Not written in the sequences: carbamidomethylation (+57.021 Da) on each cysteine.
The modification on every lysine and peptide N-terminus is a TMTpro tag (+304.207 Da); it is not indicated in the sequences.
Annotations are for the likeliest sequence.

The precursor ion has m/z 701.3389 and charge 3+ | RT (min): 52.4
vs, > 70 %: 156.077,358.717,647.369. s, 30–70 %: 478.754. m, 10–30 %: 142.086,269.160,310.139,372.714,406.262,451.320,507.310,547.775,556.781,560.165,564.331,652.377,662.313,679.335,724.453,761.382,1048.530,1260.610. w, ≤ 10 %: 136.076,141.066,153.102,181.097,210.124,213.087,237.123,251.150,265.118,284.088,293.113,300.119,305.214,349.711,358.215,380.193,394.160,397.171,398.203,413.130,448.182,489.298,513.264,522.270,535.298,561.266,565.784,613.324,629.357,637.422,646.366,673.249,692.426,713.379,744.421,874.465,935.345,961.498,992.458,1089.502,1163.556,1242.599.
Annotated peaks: 156.08 -> y1 +H, 269.16 -> y2 +L, 398.20 -> y3 +E, 561.27 -> y4 +Y, 662.31 -> y5 +T, 761.38 -> y6 +V, 874.47 -> y7 +L, 961.50 -> y8 +S, 1048.53 -> y9 +S, 1163.56 -> y10 +D, 1260.61 -> y11 +P, 679.34 -> y12(2+) +P, 406.26 -> b1 +T, 507.31 -> b2 +T, 564.33 -> b3 +G, 251.15 -> y2-H2O, 380.19 -> y3-H2O, 1242.60 -> y11-H2O, 489.30 -> b2-H2O, 647.37 -> b4-H3PO4, 744.42 -> b5-H3PO4, 213.09 -> int(PD), 237.12 -> int(TY-CO), 265.12 -> int(TY), 293.11 -> int(YE), 300.12 -> int(PDS), 310.14 -> int(PPD), 394.16 -> int(TYE), 397.17 -> int(PPDS), 136.08 -> Y immonium, 305.21 -> cleaved tag
Candidate peptides:
1. TTGT[+79.9663]PPDSSLVTYELH 99%
Matched intensity: 52%
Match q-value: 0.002
Protein match: Dynactin subunit 2 (DCTN2, Q13561)
Position in protein: 195-210
Observed mass: 2100.995 Da
Cleavage: one end was not made by the enzyme
Residues the ladder does not order: none

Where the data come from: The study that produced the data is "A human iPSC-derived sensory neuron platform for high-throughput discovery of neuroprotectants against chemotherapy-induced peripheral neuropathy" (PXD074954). The sample originates from Homo sapiens. Sample conditions: run type: fraction series; extract: Fe-NTA phosphopeptide enrichment; fraction: 9. Peptides were produced with trypsin as the protease. Fragmentation was carried out by HCD, with Orbitrap Ascend as the instrument.